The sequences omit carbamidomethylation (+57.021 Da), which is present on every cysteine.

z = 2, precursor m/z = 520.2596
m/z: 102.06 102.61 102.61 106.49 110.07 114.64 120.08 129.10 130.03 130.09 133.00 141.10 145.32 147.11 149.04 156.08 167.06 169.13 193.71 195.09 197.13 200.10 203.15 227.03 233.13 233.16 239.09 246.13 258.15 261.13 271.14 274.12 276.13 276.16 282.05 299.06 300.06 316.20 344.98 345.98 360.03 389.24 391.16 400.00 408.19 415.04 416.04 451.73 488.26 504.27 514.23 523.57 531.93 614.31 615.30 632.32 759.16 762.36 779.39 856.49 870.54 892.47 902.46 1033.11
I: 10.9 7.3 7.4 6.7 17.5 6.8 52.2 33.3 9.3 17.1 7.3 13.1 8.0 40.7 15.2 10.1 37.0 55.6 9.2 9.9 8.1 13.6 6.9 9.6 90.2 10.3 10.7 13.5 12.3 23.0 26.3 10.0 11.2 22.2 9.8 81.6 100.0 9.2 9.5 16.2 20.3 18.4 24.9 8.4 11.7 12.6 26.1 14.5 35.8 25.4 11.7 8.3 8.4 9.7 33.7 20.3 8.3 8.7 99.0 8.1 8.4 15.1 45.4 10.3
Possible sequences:
1. M[Oxidation]LFQDLEK (firm, 99%)
Mods: oxidation on M1
Chemical formula: C46H74N10O15S
Order not shown by the fragments: none
Assignments:
- 102.06: E immonium
- 120.08: F immonium
- 129.10: y1-H2O
- 130.09: y1-NH3
- 147.11: y1
- 197.13: b2-CH4SO
- 233.13: a2
- 258.15: y2-H2O
- 261.13: b2
- 276.16: y2
- 389.24: y3
- 391.16: int(FQD)
- 408.19: b3
- 488.26: precursor-CH4SO 2+
- 504.27: y4
- 614.31: y5-H2O
- 615.30: y5-NH3
- 632.32: y5
- 762.36: y6-NH3
- 779.39: y6
- 892.47: y7

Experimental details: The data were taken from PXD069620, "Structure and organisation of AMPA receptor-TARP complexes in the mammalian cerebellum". In terms of species, the sample is from Sus scrofa domesticus. The proteins were cleaved with trypsin. The fragmentation method was HCD, and the measurements were made on Q Exactive Plus.